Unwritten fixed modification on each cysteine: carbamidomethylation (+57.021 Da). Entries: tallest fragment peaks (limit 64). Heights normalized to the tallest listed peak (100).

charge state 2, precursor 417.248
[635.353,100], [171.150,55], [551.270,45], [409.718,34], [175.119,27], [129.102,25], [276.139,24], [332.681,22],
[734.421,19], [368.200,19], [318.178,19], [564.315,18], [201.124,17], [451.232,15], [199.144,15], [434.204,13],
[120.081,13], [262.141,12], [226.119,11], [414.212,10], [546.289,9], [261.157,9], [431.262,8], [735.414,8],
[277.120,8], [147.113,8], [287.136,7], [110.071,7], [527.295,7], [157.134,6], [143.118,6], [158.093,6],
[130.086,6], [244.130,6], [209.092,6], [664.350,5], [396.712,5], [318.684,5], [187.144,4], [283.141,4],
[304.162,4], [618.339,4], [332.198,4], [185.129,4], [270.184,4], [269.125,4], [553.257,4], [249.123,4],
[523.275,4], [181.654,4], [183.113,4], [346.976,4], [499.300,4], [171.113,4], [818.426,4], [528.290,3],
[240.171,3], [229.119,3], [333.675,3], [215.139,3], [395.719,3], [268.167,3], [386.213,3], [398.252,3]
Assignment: VVALFER, probability 0.99
PTMs: none | Formula: C39H64N10O10 | Cleavages seen: 6 of 6 | From protein: Lon N-terminal domain-containing protein (Rv0434, P96280) | Species: Mycobacterium tuberculosis | Neutral mass: 832.481 Da
Fragment matches:
- 175.119: y1
- 304.162: y2
- 451.232: y3
- 564.315: y4
- 635.353: y5
- 318.178: y5^2
- 734.421: y6
- 199.144: b2
- 270.184: b3
- 158.093: y1-NH3
- 287.136: y2-NH3
- 434.204: y3-NH3
- 171.150: a2
- 143.118: int(VA-CO)
- 157.134: int(AL-CO)
- 171.113: int(VA)
- 185.129: int(AL)
- 249.123: int(FE-CO)
- 277.120: int(FE)
- 332.198: int(ALF)
- 120.081: imm(F)
Probable co-eluting peptide: RQEHLATLGLDLGNK/4 at m/z 416.98, with y1 147.113, y2 261.157, b3 414.212, y4 431.262, y5 546.289, b4 551.270, b5 664.350

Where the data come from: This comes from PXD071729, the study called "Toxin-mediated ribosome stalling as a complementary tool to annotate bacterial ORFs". Sample source (organism): Mycobacterium tuberculosis H37Rv. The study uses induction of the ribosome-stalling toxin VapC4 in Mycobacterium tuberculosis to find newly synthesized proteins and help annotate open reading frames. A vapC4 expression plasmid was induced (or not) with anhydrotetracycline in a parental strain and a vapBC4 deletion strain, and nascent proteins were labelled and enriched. The peptides come from proteins digested with trypsin. Tandem mass spectra were obtained on Orbitrap Eclipse.